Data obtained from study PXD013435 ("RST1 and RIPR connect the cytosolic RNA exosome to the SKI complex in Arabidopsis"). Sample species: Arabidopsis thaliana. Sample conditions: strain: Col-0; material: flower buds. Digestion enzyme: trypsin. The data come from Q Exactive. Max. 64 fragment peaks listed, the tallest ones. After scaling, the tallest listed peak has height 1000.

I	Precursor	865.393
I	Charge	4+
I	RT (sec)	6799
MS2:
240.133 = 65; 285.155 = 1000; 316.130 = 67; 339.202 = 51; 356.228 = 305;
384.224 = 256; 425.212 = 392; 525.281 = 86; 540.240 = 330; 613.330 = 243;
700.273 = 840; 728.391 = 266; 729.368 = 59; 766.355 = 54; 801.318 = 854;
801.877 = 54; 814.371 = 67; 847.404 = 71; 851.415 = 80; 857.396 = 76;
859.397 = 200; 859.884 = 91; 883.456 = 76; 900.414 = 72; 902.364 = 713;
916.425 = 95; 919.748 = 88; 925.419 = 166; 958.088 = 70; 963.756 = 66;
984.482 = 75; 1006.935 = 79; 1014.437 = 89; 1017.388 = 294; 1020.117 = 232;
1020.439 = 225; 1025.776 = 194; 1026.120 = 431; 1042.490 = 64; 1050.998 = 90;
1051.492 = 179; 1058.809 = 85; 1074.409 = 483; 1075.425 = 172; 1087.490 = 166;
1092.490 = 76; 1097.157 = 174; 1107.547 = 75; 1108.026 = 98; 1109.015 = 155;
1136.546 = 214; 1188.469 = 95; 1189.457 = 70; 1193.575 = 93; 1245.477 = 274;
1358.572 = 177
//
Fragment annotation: 425.212 [y3] | 540.240 [y4] | 700.273 [y5] | 801.318 [y6] | 902.364 [y7] | 1017.388 [y8] | 1074.409 [y9] | 1188.469 [y10] | 1245.477 [y11] | 1358.572 [y12] | 1006.935 [y19++] | 857.396 [y23+++] | 925.419 [y25+++] | 963.756 [y26+++] | 1025.776 [y27+++] | 1058.809 [y28+++] | 285.155 [b3] | 384.224 [b4] | 1050.998 [b19++] | 1107.547 [b20++] | 984.482 [b18-H2O++] | 1042.490 [b19-NH3++] | 356.228 [a4] | 1051.492 [b19++ isotope]
Top candidate: GLNVWDGFTHRYPEKGGADLGNGDTTC(cam)DSYR (very high)
Mods: carbamidomethylation on C27
Calculated monoisotopic mass: 3457.5382 Da
Explained intensity: 64%